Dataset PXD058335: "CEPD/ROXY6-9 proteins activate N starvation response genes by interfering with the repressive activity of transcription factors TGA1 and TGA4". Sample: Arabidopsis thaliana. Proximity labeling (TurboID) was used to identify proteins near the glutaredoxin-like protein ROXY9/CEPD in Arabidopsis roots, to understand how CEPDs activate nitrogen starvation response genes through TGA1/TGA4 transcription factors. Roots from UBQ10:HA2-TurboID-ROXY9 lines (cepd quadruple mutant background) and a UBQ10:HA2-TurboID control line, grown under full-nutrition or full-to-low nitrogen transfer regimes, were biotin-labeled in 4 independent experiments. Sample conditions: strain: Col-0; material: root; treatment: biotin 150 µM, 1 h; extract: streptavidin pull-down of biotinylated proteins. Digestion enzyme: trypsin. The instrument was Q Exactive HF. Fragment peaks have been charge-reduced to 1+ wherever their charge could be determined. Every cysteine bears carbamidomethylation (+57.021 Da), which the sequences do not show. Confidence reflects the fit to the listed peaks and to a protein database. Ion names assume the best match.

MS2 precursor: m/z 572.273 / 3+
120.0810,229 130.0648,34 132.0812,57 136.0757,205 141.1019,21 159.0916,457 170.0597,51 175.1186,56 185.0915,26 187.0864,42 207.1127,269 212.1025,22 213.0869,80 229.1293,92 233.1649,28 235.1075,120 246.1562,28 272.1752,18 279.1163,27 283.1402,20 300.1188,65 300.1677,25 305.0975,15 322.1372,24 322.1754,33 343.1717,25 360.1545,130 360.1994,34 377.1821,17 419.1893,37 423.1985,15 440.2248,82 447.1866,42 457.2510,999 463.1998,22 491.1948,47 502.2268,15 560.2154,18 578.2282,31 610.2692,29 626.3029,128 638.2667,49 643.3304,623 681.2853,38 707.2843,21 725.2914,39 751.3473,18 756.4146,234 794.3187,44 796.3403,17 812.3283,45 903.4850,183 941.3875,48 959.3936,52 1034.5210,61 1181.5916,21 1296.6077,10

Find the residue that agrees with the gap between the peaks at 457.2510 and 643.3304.
Taking the difference yields 186.0794, in agreement with tryptophan (W), residue mass 186.0793.

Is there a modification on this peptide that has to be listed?
Nope.

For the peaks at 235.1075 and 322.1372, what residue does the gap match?
It works out to 87.0297, which fits serine (S) (residue mass 87.0320).

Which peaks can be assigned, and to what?
m/z 175.1186: y1
m/z 246.1562: y2
m/z 360.1994: y3
m/z 457.2510: y4
m/z 229.1293: y4^2
m/z 643.3304: y5
m/z 756.4146: y6
m/z 903.4850: y7
m/z 1034.5210: y8
m/z 1181.5916: y9
m/z 1296.6077: y10
m/z 235.1075: b2
m/z 322.1372: b3
m/z 419.1893: b4
m/z 681.2853: b6
m/z 812.3283: b7
m/z 959.3936: b8
m/z 343.1717: y3-NH3
m/z 440.2248: y4-NH3
m/z 626.3029: y5-NH3
m/z 794.3187: b7-H2O
m/z 941.3875: b8-H2O
m/z 207.1127: a2
m/z 185.0915: int. SP
m/z 212.1025: int. PN
m/z 213.0869: int. PD
m/z 272.1752: int. IW-CO
m/z 279.1163: int. FM
m/z 283.1402: int. PNA
m/z 300.1188: int. SPD
m/z 300.1677: int. IW
m/z 360.1545: int. PDF
m/z 447.1866: int. SPDF
m/z 491.1948: int. PDFM
m/z 638.2667: int. PDFMF
m/z 751.3473: int. PDFMFI
m/z 120.0810: immonium F
m/z 136.0757: immonium Y
m/z 159.0916: immonium W

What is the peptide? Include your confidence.
AYSPDFMFIWPNAR
Confidence: almost certain

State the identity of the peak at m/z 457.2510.
m/z 457.2510 is y4: the last 4 residues (PNAR), charge 1+.

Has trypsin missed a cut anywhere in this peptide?
Missed cleavages: none.

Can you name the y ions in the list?
y1, y2, y3, y4, y5, y6, y7, y8, y9 and y10.

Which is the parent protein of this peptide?
Methylcrotonoyl-CoA carboxylase beta chain, mitochondrial (MCCB, Q9LDD8), residues 480 to 493 (shared; other genes: 2).